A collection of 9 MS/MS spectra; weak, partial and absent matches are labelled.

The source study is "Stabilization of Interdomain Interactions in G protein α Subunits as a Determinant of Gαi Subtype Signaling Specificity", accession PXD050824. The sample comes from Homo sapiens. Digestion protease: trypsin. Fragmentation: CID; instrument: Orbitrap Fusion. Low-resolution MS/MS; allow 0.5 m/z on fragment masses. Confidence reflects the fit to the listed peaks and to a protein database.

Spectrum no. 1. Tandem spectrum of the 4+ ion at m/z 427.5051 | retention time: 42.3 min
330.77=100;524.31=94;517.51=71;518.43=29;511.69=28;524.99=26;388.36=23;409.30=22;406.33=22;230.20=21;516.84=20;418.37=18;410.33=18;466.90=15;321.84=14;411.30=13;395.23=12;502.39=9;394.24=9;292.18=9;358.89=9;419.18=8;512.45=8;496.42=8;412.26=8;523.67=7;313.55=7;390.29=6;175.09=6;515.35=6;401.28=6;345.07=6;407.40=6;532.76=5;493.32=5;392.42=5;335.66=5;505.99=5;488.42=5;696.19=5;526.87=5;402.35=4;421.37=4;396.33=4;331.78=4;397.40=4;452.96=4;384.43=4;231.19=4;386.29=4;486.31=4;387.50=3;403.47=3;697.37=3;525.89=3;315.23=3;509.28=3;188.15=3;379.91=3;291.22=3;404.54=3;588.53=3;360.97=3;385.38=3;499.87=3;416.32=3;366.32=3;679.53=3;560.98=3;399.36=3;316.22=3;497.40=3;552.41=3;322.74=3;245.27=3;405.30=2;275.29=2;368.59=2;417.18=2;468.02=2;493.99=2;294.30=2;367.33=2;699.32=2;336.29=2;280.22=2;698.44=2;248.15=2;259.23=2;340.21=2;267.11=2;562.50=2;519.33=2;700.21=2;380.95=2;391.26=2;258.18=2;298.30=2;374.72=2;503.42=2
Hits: no reliable match

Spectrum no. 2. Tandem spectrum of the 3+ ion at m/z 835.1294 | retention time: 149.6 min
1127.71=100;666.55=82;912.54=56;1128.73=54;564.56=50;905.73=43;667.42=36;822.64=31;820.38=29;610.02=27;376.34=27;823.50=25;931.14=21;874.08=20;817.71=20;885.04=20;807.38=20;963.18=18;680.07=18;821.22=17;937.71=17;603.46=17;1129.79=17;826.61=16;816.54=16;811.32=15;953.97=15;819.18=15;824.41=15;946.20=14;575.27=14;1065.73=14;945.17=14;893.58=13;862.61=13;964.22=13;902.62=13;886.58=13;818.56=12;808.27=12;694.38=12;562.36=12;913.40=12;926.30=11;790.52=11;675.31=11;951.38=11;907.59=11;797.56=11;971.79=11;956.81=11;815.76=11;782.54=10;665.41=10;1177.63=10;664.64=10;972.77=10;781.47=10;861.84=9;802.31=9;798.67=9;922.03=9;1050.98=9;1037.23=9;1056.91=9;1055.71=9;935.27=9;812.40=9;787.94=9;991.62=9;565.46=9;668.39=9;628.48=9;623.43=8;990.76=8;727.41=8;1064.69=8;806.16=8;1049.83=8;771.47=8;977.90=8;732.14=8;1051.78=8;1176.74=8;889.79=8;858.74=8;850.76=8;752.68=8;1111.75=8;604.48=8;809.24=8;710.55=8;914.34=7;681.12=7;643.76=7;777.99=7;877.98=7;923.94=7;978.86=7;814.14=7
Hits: unassigned

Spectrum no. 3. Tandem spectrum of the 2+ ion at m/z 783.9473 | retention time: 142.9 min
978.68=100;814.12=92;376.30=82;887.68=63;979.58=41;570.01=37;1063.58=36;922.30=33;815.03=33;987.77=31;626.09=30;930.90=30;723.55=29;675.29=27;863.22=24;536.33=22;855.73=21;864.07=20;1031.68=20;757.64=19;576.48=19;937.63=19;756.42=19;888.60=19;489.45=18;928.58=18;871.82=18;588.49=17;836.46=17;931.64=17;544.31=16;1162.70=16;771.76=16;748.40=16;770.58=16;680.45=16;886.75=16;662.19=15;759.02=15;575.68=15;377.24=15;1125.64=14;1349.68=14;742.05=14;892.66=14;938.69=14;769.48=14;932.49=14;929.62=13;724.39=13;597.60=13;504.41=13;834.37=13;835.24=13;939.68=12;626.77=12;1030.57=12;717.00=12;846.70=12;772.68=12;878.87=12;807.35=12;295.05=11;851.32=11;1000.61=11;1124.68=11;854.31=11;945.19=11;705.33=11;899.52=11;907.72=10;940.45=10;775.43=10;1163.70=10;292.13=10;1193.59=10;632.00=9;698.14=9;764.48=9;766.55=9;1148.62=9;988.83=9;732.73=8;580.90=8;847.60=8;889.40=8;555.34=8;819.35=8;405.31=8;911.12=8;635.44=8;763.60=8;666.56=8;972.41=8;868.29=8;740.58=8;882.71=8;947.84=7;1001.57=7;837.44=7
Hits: unknown

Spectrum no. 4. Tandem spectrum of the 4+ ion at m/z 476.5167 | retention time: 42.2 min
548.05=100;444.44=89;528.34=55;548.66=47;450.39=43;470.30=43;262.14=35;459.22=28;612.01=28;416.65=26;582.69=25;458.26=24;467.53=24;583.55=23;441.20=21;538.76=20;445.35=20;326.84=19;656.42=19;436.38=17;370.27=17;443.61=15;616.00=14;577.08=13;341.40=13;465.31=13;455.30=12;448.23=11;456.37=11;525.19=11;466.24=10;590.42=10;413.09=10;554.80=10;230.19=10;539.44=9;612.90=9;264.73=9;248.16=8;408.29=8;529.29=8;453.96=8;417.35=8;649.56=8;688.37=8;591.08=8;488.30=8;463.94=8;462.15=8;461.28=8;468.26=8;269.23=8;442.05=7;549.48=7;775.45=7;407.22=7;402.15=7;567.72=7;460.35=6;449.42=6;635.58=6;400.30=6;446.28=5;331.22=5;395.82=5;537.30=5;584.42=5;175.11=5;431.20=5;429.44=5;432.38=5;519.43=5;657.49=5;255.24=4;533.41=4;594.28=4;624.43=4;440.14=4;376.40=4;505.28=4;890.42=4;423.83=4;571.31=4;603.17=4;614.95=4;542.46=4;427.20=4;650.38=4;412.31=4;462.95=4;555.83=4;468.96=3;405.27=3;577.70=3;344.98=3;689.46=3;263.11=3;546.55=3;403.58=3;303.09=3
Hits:
1) [+229.1629]-TPPRPQGQRPAPESR (confidence 70%)
Fragment annotation: y1 175.11 | y2 262.14 | b1 331.22 | b4 2+ 341.40 | a2 400.30 | y4-H2O or y8 2+ 470.30 | y4 488.30 | b3 or y14 3+ 525.19 | b13 3+ 548.05 | y11 2+ 612.01 | y6 656.42 | y6 M+1 657.49

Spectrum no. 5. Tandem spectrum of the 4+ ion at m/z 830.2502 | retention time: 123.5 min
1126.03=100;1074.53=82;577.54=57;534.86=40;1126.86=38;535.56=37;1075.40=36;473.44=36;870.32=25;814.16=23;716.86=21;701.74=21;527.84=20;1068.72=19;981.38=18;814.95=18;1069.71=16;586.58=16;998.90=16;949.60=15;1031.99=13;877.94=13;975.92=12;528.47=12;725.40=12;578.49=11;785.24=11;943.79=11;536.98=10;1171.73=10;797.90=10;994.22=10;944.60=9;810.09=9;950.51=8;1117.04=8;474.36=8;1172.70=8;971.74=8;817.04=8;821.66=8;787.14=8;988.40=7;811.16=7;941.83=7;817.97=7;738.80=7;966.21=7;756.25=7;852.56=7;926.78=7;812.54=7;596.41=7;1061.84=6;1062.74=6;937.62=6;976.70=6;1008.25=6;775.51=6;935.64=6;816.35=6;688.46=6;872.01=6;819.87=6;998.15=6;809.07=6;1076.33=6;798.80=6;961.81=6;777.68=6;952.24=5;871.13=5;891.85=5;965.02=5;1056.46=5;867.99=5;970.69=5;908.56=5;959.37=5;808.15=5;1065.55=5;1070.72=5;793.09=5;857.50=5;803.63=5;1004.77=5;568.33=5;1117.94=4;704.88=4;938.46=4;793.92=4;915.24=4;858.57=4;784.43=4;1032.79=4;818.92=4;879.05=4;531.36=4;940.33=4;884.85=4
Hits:
1) [+229.1629]-ISTPQTNTVPIK[+229.1629]PLISTPPVSSQPK[+229.1629] (confidence 60%)
Fragment annotation: y2 473.44 | y2 M+1 474.36 | b3 531.36 | y8 2+ 534.86 | y4 688.46 | y5 775.51 | b12 2+ 870.32 | b15 2+ 1031.99 | y8 1068.72 | y8 M+1 1069.71 | y16 2+ 1074.53 | b17 2+ 1126.03 | b9 1171.73 | b9 M+1 1172.70

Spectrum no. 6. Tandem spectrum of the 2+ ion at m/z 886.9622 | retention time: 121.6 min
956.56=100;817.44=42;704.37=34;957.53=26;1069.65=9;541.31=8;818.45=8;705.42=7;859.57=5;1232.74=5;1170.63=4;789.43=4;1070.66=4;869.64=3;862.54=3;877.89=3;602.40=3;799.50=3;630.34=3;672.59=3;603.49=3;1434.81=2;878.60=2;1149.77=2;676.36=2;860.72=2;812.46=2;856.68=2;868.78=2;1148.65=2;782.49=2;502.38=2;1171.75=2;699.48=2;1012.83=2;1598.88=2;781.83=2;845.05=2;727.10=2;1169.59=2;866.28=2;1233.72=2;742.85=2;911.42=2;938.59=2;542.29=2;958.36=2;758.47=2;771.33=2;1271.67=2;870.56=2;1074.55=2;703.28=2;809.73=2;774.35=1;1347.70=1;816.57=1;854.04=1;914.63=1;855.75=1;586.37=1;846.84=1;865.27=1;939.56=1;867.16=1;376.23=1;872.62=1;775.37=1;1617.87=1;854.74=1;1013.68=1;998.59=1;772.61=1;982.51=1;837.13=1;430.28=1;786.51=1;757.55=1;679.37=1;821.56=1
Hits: unassigned

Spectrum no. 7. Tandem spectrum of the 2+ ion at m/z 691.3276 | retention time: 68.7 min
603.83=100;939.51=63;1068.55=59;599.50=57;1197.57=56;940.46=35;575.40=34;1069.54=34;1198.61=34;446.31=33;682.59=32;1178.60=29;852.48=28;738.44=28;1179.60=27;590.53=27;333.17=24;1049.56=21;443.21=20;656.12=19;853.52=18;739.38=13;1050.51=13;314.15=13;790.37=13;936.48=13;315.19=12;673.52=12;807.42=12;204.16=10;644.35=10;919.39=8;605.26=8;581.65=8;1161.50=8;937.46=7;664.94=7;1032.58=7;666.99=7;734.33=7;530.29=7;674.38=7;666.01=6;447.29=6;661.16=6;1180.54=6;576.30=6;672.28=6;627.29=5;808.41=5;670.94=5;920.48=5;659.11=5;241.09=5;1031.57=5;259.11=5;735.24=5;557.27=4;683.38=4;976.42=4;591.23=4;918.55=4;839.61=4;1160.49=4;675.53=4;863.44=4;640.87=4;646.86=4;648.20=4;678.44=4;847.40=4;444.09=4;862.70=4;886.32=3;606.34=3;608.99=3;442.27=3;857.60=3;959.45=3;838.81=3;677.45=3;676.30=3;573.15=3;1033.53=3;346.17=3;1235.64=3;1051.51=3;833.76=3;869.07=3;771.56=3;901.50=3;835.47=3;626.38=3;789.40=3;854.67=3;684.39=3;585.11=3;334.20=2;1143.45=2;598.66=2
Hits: no peptide assigned

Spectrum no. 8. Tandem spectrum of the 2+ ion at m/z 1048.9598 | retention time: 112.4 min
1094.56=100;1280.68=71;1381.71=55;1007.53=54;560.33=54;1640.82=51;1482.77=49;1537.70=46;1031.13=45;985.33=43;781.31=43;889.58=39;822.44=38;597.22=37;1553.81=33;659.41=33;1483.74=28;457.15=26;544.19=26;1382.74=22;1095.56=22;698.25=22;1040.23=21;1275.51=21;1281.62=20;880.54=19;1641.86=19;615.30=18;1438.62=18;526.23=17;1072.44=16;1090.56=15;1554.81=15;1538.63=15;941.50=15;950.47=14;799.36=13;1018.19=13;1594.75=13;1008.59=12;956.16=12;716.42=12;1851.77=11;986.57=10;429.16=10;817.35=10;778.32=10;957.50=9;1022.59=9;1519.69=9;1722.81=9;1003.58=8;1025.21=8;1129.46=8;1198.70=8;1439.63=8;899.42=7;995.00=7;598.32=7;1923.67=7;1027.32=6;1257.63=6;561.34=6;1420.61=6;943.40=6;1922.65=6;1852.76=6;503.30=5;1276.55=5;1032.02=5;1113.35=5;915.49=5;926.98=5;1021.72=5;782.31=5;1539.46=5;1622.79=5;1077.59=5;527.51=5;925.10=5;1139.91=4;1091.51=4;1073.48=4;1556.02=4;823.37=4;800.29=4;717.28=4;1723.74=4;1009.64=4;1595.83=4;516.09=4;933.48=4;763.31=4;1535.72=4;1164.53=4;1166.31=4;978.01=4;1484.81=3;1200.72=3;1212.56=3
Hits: none found

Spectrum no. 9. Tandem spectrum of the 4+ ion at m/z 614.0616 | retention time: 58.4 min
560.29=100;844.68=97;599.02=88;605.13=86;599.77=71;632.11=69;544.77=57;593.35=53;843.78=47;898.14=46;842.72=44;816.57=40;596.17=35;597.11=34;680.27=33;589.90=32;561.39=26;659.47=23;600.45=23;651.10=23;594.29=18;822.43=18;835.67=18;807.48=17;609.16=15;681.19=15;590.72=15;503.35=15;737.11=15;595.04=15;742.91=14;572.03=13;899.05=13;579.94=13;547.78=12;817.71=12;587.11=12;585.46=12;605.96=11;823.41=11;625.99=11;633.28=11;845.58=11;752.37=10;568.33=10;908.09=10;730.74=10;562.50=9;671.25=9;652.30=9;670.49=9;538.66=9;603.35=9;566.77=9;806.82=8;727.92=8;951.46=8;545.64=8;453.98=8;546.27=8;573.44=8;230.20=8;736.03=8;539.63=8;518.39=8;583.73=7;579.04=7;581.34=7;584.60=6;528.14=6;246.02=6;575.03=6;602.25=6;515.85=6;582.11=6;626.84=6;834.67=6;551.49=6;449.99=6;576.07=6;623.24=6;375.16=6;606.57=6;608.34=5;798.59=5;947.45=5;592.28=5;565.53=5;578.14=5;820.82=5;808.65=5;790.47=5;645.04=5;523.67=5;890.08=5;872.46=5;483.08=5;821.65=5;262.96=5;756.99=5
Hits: no reliable match